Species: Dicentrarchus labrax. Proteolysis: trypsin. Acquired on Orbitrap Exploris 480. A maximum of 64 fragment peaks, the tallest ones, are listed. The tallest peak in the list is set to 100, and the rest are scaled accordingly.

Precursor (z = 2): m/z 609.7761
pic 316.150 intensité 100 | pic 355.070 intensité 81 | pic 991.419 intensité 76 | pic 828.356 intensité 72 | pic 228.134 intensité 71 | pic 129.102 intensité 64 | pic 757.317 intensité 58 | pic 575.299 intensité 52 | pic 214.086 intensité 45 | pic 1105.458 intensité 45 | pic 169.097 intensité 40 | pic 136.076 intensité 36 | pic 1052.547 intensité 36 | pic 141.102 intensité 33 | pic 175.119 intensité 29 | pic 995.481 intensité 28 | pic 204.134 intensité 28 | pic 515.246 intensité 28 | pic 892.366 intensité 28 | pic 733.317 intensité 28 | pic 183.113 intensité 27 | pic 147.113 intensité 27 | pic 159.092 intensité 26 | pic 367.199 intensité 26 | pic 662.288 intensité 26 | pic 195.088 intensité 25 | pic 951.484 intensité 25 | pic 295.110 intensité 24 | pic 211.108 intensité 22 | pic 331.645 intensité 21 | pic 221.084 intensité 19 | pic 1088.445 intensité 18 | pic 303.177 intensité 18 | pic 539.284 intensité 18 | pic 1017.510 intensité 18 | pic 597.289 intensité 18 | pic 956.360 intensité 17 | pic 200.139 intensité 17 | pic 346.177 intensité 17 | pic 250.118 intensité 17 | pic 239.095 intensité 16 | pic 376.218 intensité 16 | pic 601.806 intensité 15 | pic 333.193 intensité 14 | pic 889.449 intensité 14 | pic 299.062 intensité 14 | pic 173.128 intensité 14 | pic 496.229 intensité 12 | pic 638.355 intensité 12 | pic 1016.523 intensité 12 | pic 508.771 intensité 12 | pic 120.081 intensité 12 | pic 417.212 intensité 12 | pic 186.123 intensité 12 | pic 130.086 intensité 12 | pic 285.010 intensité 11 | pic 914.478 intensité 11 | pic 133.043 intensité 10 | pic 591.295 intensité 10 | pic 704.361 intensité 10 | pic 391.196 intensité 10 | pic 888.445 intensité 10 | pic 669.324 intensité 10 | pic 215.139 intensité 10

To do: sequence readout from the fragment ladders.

The precursor has m/z 609.7761 and charge 2+, which gives a neutral mass of 1217.538 Da.

y series (read from the C-terminus; start 19.018, water plus a proton):
y1 147.113: +128.095 = K
y3 367.199: +220.086 = perhaps G + Y (order unknown)
y5 597.289: +230.090 = perhaps E + T, or M + V (order unknown)
y6 757.317: +160.028 = C(+57.02)
y7 828.356: +71.039 = A
y8 991.419: +163.063 = Y
y9 1105.458: +114.039 = N
How far from the last y ion to MH+? 113.09 = L/I

b-ion series, N-terminus onward, starting at 1.007 (a proton):
b2 228.134: +227.127 = perhaps A + R, or L/I + N, or Q + V (order unknown)
b3 391.196: +163.062 = Y

Result: LNYAC[Carbamidomethyl]<gap 230.090><gap 220.086>K, incomplete where a mass is shown. L stands for leucine or isoleucine, which have the same mass.

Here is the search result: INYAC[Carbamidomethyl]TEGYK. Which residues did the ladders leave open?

The gap of 230.090 is TE, calculated 230.090.
The gap of 220.086 is GY, calculated 220.085.
Total: 1217.539 Da calculated, 1217.538 Da from the precursor.

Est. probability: 0.98
Annotated peaks: y1-H2O = 129.102; y1-NH3 = 130.086; immonium C(cam) = 133.043; immonium Y = 136.076; y1 = 147.113; a2 = 200.139; b2-NH3 = 211.108; b2 = 228.134; y3 = 367.199; b3 = 391.196; y5 = 597.289; y6 = 757.317; y7 = 828.356; y8 = 991.419; y9-NH3 = 1088.445; y9 = 1105.458
Probable second peptide in the scan: KEADAM[Oxidation]AVDGGQVYTAGK/3 at m/z 609.62, with y2 = 204.134; y4 = 376.218; b5 = 515.246; y5 = 539.284; y6 = 638.355; b7 = 733.317; y10 = 995.481